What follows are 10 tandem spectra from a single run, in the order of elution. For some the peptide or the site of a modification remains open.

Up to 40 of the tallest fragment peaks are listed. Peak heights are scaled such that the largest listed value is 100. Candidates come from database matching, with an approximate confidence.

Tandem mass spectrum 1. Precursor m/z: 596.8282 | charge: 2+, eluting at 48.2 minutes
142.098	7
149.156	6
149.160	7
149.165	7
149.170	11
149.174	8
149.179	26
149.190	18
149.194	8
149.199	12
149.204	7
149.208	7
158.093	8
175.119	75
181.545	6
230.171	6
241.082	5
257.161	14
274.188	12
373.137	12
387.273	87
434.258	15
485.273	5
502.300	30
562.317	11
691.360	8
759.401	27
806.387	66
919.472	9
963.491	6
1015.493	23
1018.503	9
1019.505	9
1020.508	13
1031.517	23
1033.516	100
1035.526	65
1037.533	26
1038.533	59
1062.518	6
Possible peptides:
* [TMTpro]-EQEDIVR (confidence 0.99)
Formula: C44[13C]7H86N12[15N]2O18
Neutral mass: 1191.642 Da
Annotated peaks:
387.273 y3
175.119 y1
806.387 b4
502.300 y4
759.401 y6
434.258 b1
257.161 y2-NH3
373.137 QED internal
274.188 y2
562.317 b2
919.472 b5
158.093 y1-NH3
691.360 b3
485.273 y4-NH3

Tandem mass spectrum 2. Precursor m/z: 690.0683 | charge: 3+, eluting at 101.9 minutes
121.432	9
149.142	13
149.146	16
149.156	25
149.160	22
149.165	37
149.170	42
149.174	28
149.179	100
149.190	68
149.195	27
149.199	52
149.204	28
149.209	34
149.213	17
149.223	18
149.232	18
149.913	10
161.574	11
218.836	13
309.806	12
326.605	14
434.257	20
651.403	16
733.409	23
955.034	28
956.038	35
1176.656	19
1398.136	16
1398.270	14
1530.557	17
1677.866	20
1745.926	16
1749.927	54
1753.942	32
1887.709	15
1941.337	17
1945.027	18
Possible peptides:
* [TMTpro]-ELADNRLTTVAEK[TMTpro] (confidence 0.90)
Formula: C77[13C]14H156N20[15N]4O29
Neutral mass: 2067.183 Da
Annotated peaks:
733.409 b4
434.257 b1
651.403 y3

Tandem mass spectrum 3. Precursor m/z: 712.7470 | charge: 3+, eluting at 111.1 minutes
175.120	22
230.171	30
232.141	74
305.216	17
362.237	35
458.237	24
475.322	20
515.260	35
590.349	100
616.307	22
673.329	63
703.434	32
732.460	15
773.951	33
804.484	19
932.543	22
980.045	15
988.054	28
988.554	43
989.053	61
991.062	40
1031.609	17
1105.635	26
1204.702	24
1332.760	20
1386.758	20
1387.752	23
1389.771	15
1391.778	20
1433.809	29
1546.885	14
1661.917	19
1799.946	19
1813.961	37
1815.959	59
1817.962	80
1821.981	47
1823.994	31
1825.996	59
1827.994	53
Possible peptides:
* [TMTpro]-GIDLTQVK[TMTpro]GTGPEGR (confidence 0.99)
Formula: C80[13C]14H160N22[15N]4O29
Neutral mass: 2135.219 Da
Annotated peaks:
590.349 b3
232.141 y2
673.329 y7
362.237 b1
515.260 y5
773.951 y12²⁺
703.434 b4
1433.809 y11
1105.635 y8
458.237 y4
1204.702 y9
932.543 b6
616.307 y6
175.120 y1
1332.760 y10
475.322 b2
804.484 b5
1661.917 y13
1031.609 b7
305.216 whole tag
732.460 b8²⁺
1546.885 y12

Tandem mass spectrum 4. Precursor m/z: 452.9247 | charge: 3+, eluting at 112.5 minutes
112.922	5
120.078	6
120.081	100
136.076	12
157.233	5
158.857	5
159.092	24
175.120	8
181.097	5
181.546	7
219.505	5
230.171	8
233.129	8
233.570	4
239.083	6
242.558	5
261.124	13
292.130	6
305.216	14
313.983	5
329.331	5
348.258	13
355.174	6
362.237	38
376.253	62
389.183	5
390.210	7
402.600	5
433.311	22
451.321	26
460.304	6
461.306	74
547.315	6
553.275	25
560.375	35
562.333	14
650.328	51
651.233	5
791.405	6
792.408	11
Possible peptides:
* [TMTpro]-GVVFPYQSR (confidence 0.99)
Formula: C57[13C]7H98N14[15N]2O16
Neutral mass: 1355.752 Da
Annotated peaks:
120.081 imm F
461.306 b2
650.328 y5
362.237 b1
560.375 b3
553.275 y4
433.311 a2
305.216 whole tag
261.124 PY internal
136.076 imm Y
233.129 PY-CO internal
175.120 y1
390.210 y3
292.130 YQ internal
389.183 PYQ internal

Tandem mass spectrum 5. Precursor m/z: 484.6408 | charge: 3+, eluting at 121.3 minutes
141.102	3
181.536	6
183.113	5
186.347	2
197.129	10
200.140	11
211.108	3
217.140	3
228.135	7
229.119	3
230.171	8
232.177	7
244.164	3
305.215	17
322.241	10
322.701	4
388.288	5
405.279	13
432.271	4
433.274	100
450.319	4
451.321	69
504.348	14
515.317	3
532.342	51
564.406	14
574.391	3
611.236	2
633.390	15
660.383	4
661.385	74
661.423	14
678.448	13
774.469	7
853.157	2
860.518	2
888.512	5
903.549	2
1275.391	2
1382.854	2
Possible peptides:
* [TMTpro]-QVEINLK[TMTpro] (confidence 0.99)
Formula: C53[13C]14H116N12[15N]4O18
Neutral mass: 1450.901 Da
Annotated peaks:
433.274 b1
661.385 b3
451.321 y1
532.342 b2
305.215 whole tag
633.390 a3
504.348 a2
564.406 y2
661.423 y3-NH3
405.279 a1
678.448 y3
200.140 IN-CO internal
774.469 b4
228.135 IN internal
888.512 b5
229.119 VE internal
211.108 VE-H2O internal
515.317 b2-NH3
903.549 y5-NH3
860.518 a5

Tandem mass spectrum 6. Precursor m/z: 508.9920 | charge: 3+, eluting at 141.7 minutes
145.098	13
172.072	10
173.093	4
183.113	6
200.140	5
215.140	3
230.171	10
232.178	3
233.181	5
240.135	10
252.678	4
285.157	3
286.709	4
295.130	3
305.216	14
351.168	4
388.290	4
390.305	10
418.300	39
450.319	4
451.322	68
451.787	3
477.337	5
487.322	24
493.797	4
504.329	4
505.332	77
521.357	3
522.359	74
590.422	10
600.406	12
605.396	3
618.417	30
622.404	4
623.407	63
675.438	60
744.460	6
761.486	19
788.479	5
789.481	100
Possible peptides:
* [TMTpro]-LSIGNITAK[TMTpro] (confidence 0.99)
Formula: C56[13C]14H123N13[15N]4O19
Neutral mass: 1523.954 Da
Annotated peaks:
789.481 b5
505.332 b2
522.359 y2
451.322 y1
623.407 y3
675.438 b4
418.300 b1
618.417 b3
487.322 b2-H2O
761.486 a5
305.216 whole tag
145.098 TA-CO internal
600.406 b3-H2O
390.305 a1
172.072 GN internal
590.422 a3
477.337 a2
173.093 TA internal
605.396 y3-H2O
215.140 IT internal
285.157 IGN internal

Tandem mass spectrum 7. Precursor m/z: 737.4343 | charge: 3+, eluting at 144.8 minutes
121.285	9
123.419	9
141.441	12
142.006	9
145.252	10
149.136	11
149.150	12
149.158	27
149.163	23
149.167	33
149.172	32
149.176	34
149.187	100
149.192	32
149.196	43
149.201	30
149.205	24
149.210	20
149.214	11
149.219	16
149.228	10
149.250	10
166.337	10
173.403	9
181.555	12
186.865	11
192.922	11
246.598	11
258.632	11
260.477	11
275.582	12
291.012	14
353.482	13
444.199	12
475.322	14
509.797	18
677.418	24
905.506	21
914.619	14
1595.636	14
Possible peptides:
* [TMTpro]-GISQTNLITTVTPEK[TMTpro] (confidence 0.60)
* something else (confidence 0.40)
Neutral mass: 2209.281 Da
Annotated peaks:
677.418 y3
905.506 b6
475.322 b2

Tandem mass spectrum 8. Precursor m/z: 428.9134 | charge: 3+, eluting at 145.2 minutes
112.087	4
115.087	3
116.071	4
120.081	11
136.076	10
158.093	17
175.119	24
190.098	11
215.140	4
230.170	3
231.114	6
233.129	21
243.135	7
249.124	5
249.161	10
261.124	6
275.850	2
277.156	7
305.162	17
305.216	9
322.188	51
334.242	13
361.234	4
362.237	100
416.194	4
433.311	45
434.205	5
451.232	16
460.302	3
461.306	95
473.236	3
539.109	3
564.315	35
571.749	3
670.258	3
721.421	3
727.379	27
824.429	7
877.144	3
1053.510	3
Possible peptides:
* [TMTpro]-GVPYLEFR (confidence 0.99)
Formula: C55[13C]7H94N12[15N]2O15
Neutral mass: 1283.718 Da
Annotated peaks:
362.237 b1
461.306 b2
322.188 y2
433.311 a2
564.315 y4
727.379 y5
175.119 y1
233.129 PY-CO internal
158.093 y1-NH3
305.162 y2-NH3
451.232 y3
334.242 a1
120.081 imm F
136.076 imm Y
249.161 YL-CO internal
305.216 whole tag
243.135 LE internal
277.156 YL internal
824.429 y6
261.124 PY internal
434.205 y3-NH3
215.140 LE-CO internal
112.087 imm R-NH3
721.421 b4

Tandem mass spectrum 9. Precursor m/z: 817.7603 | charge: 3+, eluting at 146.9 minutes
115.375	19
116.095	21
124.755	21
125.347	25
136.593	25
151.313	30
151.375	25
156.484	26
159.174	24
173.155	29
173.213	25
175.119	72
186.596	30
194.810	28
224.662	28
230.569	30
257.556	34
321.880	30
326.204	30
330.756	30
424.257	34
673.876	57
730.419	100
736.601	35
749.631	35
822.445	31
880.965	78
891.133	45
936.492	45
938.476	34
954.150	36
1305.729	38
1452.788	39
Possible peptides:
* [TMTpro]-GVDDGEDIPRETLIGIYER (confidence 0.90)
Formula: C100[13C]7H172N26[15N]2O37
Neutral mass: 2450.259 Da
Annotated peaks:
730.419 y12²⁺
880.965 y15²⁺
175.119 y1
673.876 y11²⁺
936.492 b15²⁺
938.476 y16²⁺

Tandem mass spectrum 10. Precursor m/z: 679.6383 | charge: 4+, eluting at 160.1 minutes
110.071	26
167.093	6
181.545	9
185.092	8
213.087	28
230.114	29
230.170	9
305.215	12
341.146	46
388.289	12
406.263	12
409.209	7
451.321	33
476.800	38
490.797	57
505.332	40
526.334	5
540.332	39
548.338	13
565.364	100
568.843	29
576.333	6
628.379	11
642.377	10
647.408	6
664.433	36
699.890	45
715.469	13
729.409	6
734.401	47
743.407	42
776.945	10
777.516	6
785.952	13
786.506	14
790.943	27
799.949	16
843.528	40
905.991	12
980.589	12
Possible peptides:
* [TMTpro]-TVPLAGHVGFDSLPDQLVNK[TMTpro] (confidence 0.99)
Formula: C111[13C]14H201N27[15N]4O35
Neutral mass: 2714.524 Da
Annotated peaks:
565.364 y2
490.797 b7²⁺
734.401 b12-H2O²⁺
341.146 PDQ internal
699.890 b11²⁺
743.407 b12²⁺
843.528 b6
505.332 b2
540.332 b8²⁺
664.433 y3
451.321 y1
568.843 b9²⁺
213.087 PD internal
790.943 b13-H2O²⁺
110.071 imm H
799.949 b13²⁺
786.506 b5
715.469 b4
548.338 y2-NH3
980.589 b7
305.215 whole tag
905.991 b15²⁺
406.263 b1
642.377 b10²⁺
185.092 PD-CO internal
647.408 y3-NH3
777.516 y4

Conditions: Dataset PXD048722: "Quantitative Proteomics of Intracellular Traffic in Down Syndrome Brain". Material from Mus musculus was analysed. The study asks whether chronic fluoxetine treatment in young adulthood changes the synaptic proteome of the cerebral cortex in the Ts65Dn Down syndrome mouse model compared with euploid littermates. Male trisomic and euploid mice received fluoxetine or water from 28 to 88 days of age (4 per group), and synaptic fractions were compared by multiplexed quantitative proteomics. Conditions of this sample: strain: Ts65Dn x B6C3F1 offspring; material: cerebral cortex synaptic fraction; extract: Triton-insoluble synaptic fraction. Digestion was done with trypsin. The spectra were recorded on Orbitrap Fusion.